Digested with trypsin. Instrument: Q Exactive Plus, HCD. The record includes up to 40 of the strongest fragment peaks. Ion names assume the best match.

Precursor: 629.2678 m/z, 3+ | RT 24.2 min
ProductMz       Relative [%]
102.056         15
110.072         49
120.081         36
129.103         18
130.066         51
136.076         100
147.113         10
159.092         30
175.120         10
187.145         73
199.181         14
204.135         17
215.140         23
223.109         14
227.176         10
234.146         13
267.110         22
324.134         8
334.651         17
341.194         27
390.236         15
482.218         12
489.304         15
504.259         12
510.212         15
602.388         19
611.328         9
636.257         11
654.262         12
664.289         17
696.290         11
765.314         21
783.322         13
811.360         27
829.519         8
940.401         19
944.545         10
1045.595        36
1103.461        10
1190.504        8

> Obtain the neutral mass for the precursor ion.
1884.782 Da, which is the difference m/z − 1.00728 multiplied by 3.

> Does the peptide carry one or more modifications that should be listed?
Yes, it bears carbamidomethylation on C10.

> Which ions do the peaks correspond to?
y1 +K 147.113 | y2 +G 204.135 | y3 +H 341.194 | y4 +Y 504.259 | y5 +C(cam) 664.289 | y6 +F 811.360 | y7 +E 940.401 | y8 +Y 1103.461 | y9 +S 1190.504 | b2 +HE 267.110 | b3 +G 324.134 | b4 +W 510.212 | b5 +W 696.290 | b6 +S 783.322 | y1-H2O 129.103 | b6-H2O 765.314 | a4 482.218 | imm(E) 102.056 | imm(H) 110.072 | imm(F) 120.081 | imm(Y) 136.076 | imm(W) 159.092

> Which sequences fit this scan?
HEGWWSYEFC(cam)YHGK
Reliability: almost certain, 99%

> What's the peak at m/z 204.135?
The signal at m/z 204.135 is annotated y2: the last 2 residues (GK), charge 1+.